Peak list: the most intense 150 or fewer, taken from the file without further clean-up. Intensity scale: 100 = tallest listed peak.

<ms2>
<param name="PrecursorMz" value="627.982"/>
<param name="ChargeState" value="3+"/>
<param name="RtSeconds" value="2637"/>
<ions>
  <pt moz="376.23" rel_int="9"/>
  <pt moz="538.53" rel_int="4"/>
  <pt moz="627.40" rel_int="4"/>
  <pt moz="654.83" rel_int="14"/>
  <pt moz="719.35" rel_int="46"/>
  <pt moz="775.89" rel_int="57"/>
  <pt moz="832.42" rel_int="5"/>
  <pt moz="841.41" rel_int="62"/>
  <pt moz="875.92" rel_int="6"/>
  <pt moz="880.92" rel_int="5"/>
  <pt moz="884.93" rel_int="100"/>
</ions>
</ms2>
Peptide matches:
1. LSMLEEIEREFEAASK, fairly confident
PTMs: none | Molecular formula: C81H132N20O29S | Calculated monoisotopic mass: 1880.9190 Da | Matched intensity: 91% | Observed mass: 1880.924 Da | Order taken from the database: E6-K16
Peak annotations:
mz,ion
654.83,y11++
719.35,y12++
775.89,y13++
841.41,y14++
875.92,y15-H2O++
884.93,y15++

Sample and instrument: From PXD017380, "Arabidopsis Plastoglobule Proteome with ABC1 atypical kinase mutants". The sample was sourced from Arabidopsis thaliana. Recorded for this sample: strain: Col-0; time: 2.5 weeks growth; medium: soil, 16 hour photoperiod. Enzymatic digestion was performed using trypsin. Which instrument? Q Exactive.